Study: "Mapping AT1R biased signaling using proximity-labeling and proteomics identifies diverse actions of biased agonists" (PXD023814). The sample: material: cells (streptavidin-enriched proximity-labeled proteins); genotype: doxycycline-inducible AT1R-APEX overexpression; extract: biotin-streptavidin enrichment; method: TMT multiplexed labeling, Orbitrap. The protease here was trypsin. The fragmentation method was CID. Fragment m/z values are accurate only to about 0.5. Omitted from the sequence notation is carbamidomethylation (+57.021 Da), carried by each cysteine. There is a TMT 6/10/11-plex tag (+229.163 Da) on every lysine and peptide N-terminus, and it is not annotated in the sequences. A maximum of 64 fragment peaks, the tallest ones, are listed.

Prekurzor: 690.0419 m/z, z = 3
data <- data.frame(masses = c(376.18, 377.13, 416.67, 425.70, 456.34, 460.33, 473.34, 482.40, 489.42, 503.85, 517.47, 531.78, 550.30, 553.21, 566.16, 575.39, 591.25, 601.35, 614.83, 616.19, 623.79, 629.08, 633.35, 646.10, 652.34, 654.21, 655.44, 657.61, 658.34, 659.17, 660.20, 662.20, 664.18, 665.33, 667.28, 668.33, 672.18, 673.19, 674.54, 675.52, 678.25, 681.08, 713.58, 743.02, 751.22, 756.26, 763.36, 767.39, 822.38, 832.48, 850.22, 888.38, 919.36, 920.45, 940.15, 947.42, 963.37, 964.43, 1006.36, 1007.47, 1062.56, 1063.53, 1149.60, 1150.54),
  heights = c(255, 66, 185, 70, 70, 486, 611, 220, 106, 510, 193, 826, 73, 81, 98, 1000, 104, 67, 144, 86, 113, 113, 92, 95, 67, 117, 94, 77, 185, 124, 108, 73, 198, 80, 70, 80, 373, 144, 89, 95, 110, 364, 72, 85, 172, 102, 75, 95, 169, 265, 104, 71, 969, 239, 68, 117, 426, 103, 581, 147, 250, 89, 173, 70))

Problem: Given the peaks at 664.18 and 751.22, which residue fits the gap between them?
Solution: Gap of 87.04 observed, consistent with residue mass 87.03 for serine (S).

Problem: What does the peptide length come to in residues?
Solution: 16 residues.

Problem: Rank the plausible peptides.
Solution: LICFSLVSPASFENVR (prob. 99%)

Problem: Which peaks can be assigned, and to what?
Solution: y6 2+ = 376.18, b5 2+ = 425.70, b2 = 456.34, y8 2+ = 460.33, y9 2+ = 503.85, b7 2+ = 531.78, y10 2+ = 553.21, b8 2+ = 575.39, b9-H2O 2+ = 614.83, b3 = 616.19, b9 2+ = 623.79, y5 = 664.18, y5 isotope = 665.33, y6 = 751.22, b4 = 763.36, b12-H2O 2+ = 767.39, y7 = 822.38, b5 = 850.22, y8 = 919.36, y8 isotope = 920.45, b15 2+ = 947.42, b6 = 963.37, b6 isotope = 964.43, y9 = 1006.36, y9 isotope = 1007.47, b7 = 1062.56, b7 isotope = 1063.53, b8 = 1149.60, b8 isotope = 1150.54

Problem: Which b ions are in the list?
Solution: b2, b3, b4, b5, b6, b7, b8, b9 and b15.

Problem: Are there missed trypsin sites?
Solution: None present.

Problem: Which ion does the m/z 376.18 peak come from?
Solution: Ion: y6 2+. m/z: 376.18. Corresponds to the last 6 residues (SFENVR), charge 2+.

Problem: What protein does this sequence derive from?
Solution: Ras-related C3 botulinum toxin substrate 1 (RAC1, P63000), residues 79 to 94 (not unique: other genes encoding it, 1).